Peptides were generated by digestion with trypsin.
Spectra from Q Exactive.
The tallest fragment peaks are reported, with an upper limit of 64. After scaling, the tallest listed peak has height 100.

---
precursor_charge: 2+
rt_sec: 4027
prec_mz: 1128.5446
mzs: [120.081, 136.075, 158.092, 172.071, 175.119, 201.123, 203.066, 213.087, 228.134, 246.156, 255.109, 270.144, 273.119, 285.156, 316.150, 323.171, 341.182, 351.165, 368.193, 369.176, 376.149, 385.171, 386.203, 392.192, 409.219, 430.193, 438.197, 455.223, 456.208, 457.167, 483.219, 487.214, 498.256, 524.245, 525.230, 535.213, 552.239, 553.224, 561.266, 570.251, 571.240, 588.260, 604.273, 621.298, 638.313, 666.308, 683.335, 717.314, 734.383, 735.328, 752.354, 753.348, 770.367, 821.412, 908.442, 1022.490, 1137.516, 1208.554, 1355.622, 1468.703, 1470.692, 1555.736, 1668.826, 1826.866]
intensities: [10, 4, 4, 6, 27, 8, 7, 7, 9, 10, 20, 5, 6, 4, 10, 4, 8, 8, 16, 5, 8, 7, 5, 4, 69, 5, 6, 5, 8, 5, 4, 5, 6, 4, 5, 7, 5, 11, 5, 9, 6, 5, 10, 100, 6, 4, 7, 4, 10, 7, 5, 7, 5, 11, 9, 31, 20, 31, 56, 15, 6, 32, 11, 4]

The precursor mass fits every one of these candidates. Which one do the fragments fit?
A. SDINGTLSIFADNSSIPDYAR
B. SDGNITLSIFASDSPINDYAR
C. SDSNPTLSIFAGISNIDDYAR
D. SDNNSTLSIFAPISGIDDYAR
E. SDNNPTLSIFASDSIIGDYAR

A - SDINGTLSIFADNSSIPDYAR.

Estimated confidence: firm, 99%
Peak identities:
120.081: imm F
136.075: imm Y
158.092: y1-NH3
172.071: internal-NG
175.119: y1
201.123: internal-LS
203.066: b2
213.087: internal-PD
228.134: internal-IN
246.156: y2
255.109: internal-NGT-H2O
273.119: internal-NGT
285.156: internal-ING
316.150: b3
376.149: internal-PDY
386.203: internal-INGT
392.192: y3-NH3
409.219: y3
430.193: b4
487.214: b5
524.245: y4
570.251: b6-H2O
571.240: b6-NH3
588.260: b6
604.273: y5-NH3
621.298: y5
683.335: b7-H2O
734.383: y6
770.367: b8-H2O
821.412: y7
908.442: y8
1022.490: y9
1137.516: y10
1208.554: y11
1355.622: y12
1468.703: y13
1555.736: y14
1668.826: y15